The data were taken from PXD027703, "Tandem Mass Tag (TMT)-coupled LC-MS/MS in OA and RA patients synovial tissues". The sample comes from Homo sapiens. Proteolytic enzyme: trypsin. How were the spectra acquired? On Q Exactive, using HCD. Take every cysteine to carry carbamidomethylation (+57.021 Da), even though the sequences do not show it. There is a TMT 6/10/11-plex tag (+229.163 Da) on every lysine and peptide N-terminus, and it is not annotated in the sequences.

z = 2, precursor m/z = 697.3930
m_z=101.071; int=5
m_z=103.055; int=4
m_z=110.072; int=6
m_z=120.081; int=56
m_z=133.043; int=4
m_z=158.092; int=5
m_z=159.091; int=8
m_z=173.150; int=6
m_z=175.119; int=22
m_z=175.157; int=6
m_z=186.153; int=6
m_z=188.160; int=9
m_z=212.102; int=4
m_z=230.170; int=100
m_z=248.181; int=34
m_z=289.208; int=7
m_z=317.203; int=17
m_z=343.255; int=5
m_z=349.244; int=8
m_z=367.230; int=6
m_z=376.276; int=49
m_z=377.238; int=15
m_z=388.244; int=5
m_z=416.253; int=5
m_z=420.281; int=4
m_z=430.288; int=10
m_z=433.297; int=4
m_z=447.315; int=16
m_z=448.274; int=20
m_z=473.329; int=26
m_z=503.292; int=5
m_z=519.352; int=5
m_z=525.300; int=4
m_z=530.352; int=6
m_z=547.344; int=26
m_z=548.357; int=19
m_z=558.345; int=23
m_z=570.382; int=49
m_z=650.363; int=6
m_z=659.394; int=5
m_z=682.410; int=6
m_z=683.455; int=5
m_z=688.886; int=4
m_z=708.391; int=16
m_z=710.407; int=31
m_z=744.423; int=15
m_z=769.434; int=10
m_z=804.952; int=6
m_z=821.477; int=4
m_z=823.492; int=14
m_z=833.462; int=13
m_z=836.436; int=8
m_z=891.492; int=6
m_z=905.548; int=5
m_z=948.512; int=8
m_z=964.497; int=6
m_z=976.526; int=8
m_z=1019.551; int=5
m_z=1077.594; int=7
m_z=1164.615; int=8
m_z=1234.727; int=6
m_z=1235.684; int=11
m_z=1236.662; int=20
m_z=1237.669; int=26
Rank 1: SLQWFGATVR (0.99)
Mods: only the fixed ones
Precursor mass error: -0.2 ppm
Explained intensity: 38%
Bond coverage: 8 of 9
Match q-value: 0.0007
Source protein: Integrin alpha-5 (ITGA5, P08648)
Location: 138-147
Order taken from the database: T8-V9
Peak annotations:
m_z=101.071; int=5; assignment=immonium Q
m_z=103.055; int=4; assignment=none
m_z=110.072; int=6; assignment=none
m_z=120.081; int=56; assignment=immonium F
m_z=133.043; int=4; assignment=none
m_z=158.092; int=5; assignment=y1-NH3
m_z=159.091; int=8; assignment=immonium W
m_z=173.150; int=6; assignment=none
m_z=175.119; int=22; assignment=y1
m_z=175.157; int=6; assignment=none
m_z=186.153; int=6; assignment=none
m_z=188.160; int=9; assignment=none
m_z=212.102; int=4; assignment=none
m_z=230.170; int=100; assignment=tag ion
m_z=248.181; int=34; assignment=none
m_z=289.208; int=7; assignment=a1
m_z=317.203; int=17; assignment=b1
m_z=343.255; int=5; assignment=none
m_z=349.244; int=8; assignment=none
m_z=367.230; int=6; assignment=none
m_z=376.276; int=49; assignment=none
m_z=377.238; int=15; assignment=none
m_z=388.244; int=5; assignment=none
m_z=416.253; int=5; assignment=none
m_z=420.281; int=4; assignment=none
m_z=430.288; int=10; assignment=b2
m_z=433.297; int=4; assignment=none
m_z=447.315; int=16; assignment=none
m_z=448.274; int=20; assignment=none
m_z=473.329; int=26; assignment=none
m_z=503.292; int=5; assignment=y5
m_z=519.352; int=5; assignment=none
m_z=525.300; int=4; assignment=none
m_z=530.352; int=6; assignment=a3
m_z=547.344; int=26; assignment=none
m_z=548.357; int=19; assignment=none
m_z=558.345; int=23; assignment=b3
m_z=570.382; int=49; assignment=none
m_z=650.363; int=6; assignment=y6
m_z=659.394; int=5; assignment=none
m_z=682.410; int=6; assignment=none
m_z=683.455; int=5; assignment=none
m_z=688.886; int=4; assignment=parent-NH3²⁺
m_z=708.391; int=16; assignment=none
m_z=710.407; int=31; assignment=none
m_z=744.423; int=15; assignment=b4
m_z=769.434; int=10; assignment=none
m_z=804.952; int=6; assignment=none
m_z=821.477; int=4; assignment=none
m_z=823.492; int=14; assignment=none
m_z=833.462; int=13; assignment=none
m_z=836.436; int=8; assignment=y7
m_z=891.492; int=6; assignment=b5
m_z=905.548; int=5; assignment=none
m_z=948.512; int=8; assignment=b6
m_z=964.497; int=6; assignment=y8
m_z=976.526; int=8; assignment=none
m_z=1019.551; int=5; assignment=b7
m_z=1077.594; int=7; assignment=y9
m_z=1164.615; int=8; assignment=none
m_z=1234.727; int=6; assignment=none
m_z=1235.684; int=11; assignment=none
m_z=1236.662; int=20; assignment=none
m_z=1237.669; int=26; assignment=none
Probably mixed in: FAVYLPPK, 2+, precursor 696.94. Ions: y1 376.276, b2 448.274, y2 473.329, b3 547.344, y3 570.382, b4 710.407, b5 823.492